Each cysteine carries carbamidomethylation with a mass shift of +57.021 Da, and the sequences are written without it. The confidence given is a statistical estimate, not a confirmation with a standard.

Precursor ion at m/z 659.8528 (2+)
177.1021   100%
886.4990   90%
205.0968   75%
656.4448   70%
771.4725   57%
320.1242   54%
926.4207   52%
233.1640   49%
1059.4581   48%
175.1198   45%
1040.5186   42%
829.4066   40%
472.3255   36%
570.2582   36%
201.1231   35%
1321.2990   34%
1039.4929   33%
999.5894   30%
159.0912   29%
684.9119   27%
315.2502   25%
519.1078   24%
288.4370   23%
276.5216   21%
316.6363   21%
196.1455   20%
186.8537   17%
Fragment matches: 175.1198 is y_1 +R | 472.3255 is y_4 +ALL | 656.4448 is y_6 +AI | 771.4725 is y_7 +D | 886.4990 is y_8 +D | 999.5894 is y_9 +I | 205.0968 is b_2 +GF | 320.1242 is b_3 +D | 177.1021 is a_2
Best hit: GFDIDDAIALLR
Confidence: 99%
Runners-up: none close
PTMs: none
Elemental formula: C59H95N15O19
Theoretical neutral mass: 1317.6929 Da
Error: -1.4 ppm
Intensity explained: 49%
Bonds covered: 7 of 11
Protein: Pre-rRNA-processing protein PNO1 (MMYC01_202212, A0A175WDM8)
Residues: 171-182
Taxon: Madurella mycetomatis
Termini: one end was not made by the enzyme
Stretches of unproven order: G1-F2, A7-I8, A9-L11

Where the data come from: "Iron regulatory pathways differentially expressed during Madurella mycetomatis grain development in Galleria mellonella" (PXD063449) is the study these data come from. Sampled organism(s): Madurella mycetomatis. Sample details: strain: MM55; material: mycelia; treatment: iron limitation; time: 7 days; medium: iron-deplete yeast nitrogen base with glucose and glutamine, pH 6.5; extract: SDS lysate, FASP tryptic digest. The protease here was trypsin. The mass spectrometer used was Q Exactive, with HCD as the fragmentation method.